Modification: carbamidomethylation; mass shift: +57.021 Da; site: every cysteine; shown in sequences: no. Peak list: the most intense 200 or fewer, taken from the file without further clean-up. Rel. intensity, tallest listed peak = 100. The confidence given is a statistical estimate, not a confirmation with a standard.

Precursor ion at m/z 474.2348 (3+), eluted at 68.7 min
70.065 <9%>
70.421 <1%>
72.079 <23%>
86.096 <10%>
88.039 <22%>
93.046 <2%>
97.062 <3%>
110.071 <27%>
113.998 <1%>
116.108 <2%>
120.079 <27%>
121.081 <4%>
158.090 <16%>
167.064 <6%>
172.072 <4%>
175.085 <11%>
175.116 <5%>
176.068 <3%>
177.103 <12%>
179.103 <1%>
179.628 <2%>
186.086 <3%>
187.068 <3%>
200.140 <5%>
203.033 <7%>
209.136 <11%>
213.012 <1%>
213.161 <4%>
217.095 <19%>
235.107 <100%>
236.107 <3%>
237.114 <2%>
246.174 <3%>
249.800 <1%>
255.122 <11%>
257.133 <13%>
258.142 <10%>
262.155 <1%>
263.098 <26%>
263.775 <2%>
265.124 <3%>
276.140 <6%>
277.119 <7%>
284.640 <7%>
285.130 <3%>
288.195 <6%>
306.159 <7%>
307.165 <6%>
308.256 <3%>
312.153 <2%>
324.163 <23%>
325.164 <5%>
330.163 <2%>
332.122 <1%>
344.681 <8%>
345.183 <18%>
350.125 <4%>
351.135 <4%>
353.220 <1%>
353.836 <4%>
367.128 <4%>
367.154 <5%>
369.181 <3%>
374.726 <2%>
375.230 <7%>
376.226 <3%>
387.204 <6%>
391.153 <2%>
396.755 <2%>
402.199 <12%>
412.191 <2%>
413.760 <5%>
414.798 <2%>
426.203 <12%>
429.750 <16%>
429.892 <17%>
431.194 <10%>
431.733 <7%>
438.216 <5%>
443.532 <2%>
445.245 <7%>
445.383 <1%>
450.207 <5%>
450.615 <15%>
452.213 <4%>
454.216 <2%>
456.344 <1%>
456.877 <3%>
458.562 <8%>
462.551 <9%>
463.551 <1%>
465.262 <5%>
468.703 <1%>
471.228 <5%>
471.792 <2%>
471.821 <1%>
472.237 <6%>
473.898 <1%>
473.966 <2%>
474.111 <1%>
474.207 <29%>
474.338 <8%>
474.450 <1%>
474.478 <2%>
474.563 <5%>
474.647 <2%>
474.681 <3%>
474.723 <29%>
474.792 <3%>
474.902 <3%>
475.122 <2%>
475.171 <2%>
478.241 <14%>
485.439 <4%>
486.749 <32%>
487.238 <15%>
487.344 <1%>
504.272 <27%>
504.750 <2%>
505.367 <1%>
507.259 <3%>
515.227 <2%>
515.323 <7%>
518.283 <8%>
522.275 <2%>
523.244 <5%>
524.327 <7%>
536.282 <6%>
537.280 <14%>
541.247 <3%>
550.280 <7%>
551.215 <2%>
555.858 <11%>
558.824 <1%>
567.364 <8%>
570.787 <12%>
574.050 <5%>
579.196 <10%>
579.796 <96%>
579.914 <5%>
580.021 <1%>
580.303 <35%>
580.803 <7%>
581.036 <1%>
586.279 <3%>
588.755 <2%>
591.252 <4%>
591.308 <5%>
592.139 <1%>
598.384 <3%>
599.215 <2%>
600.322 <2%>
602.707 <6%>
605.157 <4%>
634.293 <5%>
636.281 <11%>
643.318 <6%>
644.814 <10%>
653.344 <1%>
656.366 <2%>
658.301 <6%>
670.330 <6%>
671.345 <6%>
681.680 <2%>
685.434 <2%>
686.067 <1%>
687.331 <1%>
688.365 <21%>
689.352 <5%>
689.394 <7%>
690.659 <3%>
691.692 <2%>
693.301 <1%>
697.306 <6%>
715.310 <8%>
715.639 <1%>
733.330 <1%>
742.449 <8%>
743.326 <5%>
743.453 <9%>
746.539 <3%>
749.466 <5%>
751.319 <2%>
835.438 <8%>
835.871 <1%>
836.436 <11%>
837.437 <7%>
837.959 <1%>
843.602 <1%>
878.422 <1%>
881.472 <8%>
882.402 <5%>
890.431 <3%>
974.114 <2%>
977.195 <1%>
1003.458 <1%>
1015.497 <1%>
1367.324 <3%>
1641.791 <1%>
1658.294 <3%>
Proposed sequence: DFSVHFPSELSR
Posterior probability: 0.99
Theoretical neutral mass: 1419.6783 Da
Matched intensity: 44%
Backbone bonds with an ion: 10 of 11
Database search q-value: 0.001
Protein match: SHSP domain-containing protein (L484_006026, W9QE87)
Fragment matches:
235.107 → a2+
579.796 → y10++
580.303 → y10++ iso1
486.749 → y8++
504.272 → y4+
110.071 → imm H
120.079 → imm F
263.098 → b2+
324.163 → internal SVH
72.079 → imm V
88.039 → a1+
688.365 → y6+
158.090 → y1-NH3+
478.241 → y8-NH3++
570.787 → y10-H2O++
644.814 → y11-NH3++
431.194 → b4-H2O+
86.096 → imm L/I
70.065 → imm P
344.681 → y6++
835.438 → y7+
715.310 → b6-H2O+
375.230 → y3+
580.803 → y10++ iso2
671.345 → y6-NH3+
536.282 → y9++
591.308 → y5+
175.116 → y1+
325.164 → internal SVH iso1
450.207 → b8-H2O++
121.081 → imm F iso1
236.107 → a2+ iso1
330.163 → internal SEL
312.153 → internal SEL-H2O
332.122 → b3-H2O+
733.330 → b6+
262.155 → y2+

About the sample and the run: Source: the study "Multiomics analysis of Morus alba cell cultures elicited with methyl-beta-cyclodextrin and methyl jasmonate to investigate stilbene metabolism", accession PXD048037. The sample under study is from Morus alba. Sample conditions: material: suspension culture cells; extract: total protein, phenol extraction, tryptic digest. Proteolytic enzyme: trypsin. Spectra from 6550 iFunnel Q-TOF LC/MS, fragmentation method CID.